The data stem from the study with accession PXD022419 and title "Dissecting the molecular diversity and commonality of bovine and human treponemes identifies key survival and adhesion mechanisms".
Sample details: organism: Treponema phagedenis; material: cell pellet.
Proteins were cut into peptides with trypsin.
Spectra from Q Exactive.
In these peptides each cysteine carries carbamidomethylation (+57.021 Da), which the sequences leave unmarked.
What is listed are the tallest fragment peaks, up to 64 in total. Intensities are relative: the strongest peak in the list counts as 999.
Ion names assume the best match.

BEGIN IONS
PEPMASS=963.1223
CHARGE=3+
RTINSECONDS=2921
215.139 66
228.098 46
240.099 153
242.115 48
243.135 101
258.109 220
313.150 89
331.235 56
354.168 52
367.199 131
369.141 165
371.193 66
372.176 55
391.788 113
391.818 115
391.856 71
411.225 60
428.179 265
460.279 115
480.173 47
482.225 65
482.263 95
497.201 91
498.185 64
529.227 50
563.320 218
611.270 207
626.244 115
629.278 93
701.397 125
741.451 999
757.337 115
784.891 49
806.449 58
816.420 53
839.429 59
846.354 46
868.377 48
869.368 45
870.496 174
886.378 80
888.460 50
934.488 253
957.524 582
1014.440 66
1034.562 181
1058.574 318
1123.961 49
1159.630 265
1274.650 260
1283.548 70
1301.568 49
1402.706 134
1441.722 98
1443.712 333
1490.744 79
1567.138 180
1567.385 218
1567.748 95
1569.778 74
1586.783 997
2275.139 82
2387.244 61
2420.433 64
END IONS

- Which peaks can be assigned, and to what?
  - 331.235: y3 +AIK
- 460.279: y4 +E
- 741.451: y7 +PAL
- 870.496: y8 +E
- 957.524: y9 +S
- 1058.574: y10 +T
- 1159.630: y11 +T
- 1274.650: y12 +D
- 1402.706: y14 +GA
- 1586.783: y16 +PS
- 243.135: b2 +EL
- 372.176: b3 +E
- 629.278: b5 +QE
- 757.337: b6 +Q
- 886.378: b7 +E
- 1014.440: b8 +Q
- 1569.778: y16-NH3
- 784.891: y16-H2O²⁺
- 354.168: b3-H2O
- 482.225: b4-H2O
- 611.270: b5-H2O
- 868.377: b7-H2O
- 1283.548: b11-H2O
- 215.139: a2
- 240.099: internal EQ-H2O
- 242.115: internal PSG
- 258.109: internal EQ
- 313.150: internal APSG
- 371.193: internal LEQ
- 411.225: internal EPAL
- 428.179: internal PSGAD
- 482.263: internal PALEA
- 529.227: internal PSGADT

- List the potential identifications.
  ELEQEQEQESAPSGADTTSEPALEAIK [0.99]

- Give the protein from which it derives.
  Tetratricopeptide repeat protein (FUT82_13950, A0A0B7GUY7, Treponema phagedenis), residues 55 to 81.